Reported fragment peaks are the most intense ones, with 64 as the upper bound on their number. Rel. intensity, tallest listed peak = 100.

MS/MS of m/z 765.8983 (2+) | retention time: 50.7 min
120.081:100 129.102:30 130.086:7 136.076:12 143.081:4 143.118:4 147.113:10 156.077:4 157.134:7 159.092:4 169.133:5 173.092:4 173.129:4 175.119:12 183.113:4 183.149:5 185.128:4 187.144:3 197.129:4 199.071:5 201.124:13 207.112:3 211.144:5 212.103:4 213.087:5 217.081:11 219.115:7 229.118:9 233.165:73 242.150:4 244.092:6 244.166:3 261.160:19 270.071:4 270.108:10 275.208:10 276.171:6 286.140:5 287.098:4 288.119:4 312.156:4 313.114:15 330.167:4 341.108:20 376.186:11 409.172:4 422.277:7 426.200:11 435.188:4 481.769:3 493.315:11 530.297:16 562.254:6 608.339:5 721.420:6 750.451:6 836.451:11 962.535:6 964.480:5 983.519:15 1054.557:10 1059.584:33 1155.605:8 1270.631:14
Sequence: FLDTAFDLDAFKK [99%]
Molecular formula: C73H107N15O21
Precursor mass error: +3.6 ppm
Explained intensity: 64%
Ions assigned:
120.081 100 F immonium
129.102 30 y1-H2O
130.086 7 y1-NH3
136.076 12 unknown
143.081 4 unknown
143.118 4 unknown
147.113 10 y1
156.077 4 unknown
157.134 7 unknown
159.092 4 unknown
169.133 5 unknown
173.092 4 int. TA
173.129 4 unknown
175.119 12 unknown
183.113 4 unknown
183.149 5 unknown
185.128 4 unknown
187.144 3 unknown
197.129 4 unknown
199.071 5 int. DT-H2O
201.124 13 int. LD-CO
207.112 3 unknown
211.144 5 unknown
212.103 4 unknown
213.087 5 unknown
217.081 11 int. DT
219.115 7 int. AF
229.118 9 int. LD
233.165 73 a2
242.150 4 unknown
244.092 6 unknown
244.166 3 unknown
261.160 19 b2
270.071 4 unknown
270.108 10 int. DTA-H2O
275.208 10 y2
276.171 6 int. FK
286.140 5 unknown
287.098 4 unknown
288.119 4 int. DTA
312.156 4 int. LDT-H2O
313.114 15 unknown
330.167 4 int. LDT
341.108 20 unknown
376.186 11 b3
409.172 4 unknown
422.277 7 y3
426.200 11 unknown
435.188 4 int. DTAF
481.769 3 unknown
493.315 11 y4
530.297 16 unknown
562.254 6 unknown
608.339 5 y5
721.420 6 y6
750.451 6 unknown
836.451 11 y7
962.535 6 unknown
964.480 5 unknown
983.519 15 y8
1054.557 10 y9
1059.584 33 unknown
1155.605 8 y10
1270.631 14 y11

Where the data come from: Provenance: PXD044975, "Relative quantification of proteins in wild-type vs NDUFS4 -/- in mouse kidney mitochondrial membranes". Sample organism: Mus musculus. The sample: material: kidney mitochondrial membranes; genotype: wild type; health: healthy; time: age 4-5 weeks. The protease here was trypsin. Fragmentation by HCD; spectra measured on Q Exactive HF.